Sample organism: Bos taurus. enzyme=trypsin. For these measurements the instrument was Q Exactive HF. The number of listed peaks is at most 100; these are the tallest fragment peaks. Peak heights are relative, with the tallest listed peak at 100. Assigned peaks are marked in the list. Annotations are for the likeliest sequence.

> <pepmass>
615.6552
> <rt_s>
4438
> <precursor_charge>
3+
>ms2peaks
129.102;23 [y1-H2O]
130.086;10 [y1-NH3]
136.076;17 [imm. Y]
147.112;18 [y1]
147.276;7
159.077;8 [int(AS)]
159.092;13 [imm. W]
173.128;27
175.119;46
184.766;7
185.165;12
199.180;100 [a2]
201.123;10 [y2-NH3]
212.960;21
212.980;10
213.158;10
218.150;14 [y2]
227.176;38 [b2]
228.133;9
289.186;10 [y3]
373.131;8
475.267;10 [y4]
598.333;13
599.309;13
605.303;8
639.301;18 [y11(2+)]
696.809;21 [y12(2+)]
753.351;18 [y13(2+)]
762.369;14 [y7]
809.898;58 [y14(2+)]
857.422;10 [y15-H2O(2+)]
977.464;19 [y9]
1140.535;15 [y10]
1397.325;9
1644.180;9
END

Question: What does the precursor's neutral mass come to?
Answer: M = (m/z − 1.00728) × 3 = 1843.944 Da.

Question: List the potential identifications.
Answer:
  LIILDHYSQASEWAAK (near certain, 99%)

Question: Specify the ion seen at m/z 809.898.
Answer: m/z 809.898 is assigned as y14(2+), that is, the last 14 residues (ILDHYSQASEWAAK), charge 2+.

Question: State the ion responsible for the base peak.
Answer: The ion a2 accounts for m/z 199.180: the first 2 residues (LI), charge 1+, minus CO.

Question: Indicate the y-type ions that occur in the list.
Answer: y1, y2, y3, y4, y7, y9, y10, y11, y12, y13 and y14.